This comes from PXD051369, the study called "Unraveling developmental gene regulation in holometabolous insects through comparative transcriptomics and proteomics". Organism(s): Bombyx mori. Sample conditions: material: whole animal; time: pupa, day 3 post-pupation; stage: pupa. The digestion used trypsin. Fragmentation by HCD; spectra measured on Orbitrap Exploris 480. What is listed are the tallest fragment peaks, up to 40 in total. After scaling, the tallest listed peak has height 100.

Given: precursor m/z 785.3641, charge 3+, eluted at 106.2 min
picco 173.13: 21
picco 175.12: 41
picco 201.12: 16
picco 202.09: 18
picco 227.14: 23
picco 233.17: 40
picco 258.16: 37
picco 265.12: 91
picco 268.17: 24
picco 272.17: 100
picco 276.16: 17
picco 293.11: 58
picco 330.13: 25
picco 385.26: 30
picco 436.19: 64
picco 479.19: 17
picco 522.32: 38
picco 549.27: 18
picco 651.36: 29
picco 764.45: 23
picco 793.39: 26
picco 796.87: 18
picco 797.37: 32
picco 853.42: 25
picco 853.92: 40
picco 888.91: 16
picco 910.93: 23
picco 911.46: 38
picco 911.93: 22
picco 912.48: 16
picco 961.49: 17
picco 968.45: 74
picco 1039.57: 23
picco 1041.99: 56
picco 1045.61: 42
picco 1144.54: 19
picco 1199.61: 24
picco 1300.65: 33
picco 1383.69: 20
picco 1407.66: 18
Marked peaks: y1+ = 175.12; a2+ = 265.12; y2+ = 272.17; b2+ = 293.11; int VDD = 330.13; y3+ = 385.26; b3+ = 479.19; y4+ = 522.32; y5+ = 651.36; y6+ = 764.45; y14++ = 888.91; y8+ = 1039.57; y9+ = 1199.61; y10+ = 1300.65; y11-CH4SO+ = 1383.69
Best candidate: YEWVDDVM[Oxidation]TC[Carbamidomethyl]QFLEHLPR - 0.90
Modified residues: oxidation on M8 and carbamidomethylation on C10 | Calculated monoisotopic mass: 2353.0507 Da | Mass error: +8.4 ppm | Explained intensity: 43% | Cleavages seen: 12 of 17 | Source protein: Cysteine proteinase (A0A8R2C5E0) | Protein positions: 1524-1541 | Measured neutral mass: 2353.070 Da | Stretches of unproven order: Y1-E2, D5-M8, Q11-F12
Likely co-fragmented peptide: SALFNDLWC[Carbamidomethyl]ERPAPFIC[Carbamidomethyl]EK/3 at m/z 785.04, with y2+ = 276.16; y3+ = 436.19; y4+ = 549.27; y6+ = 793.39; y8+ = 961.49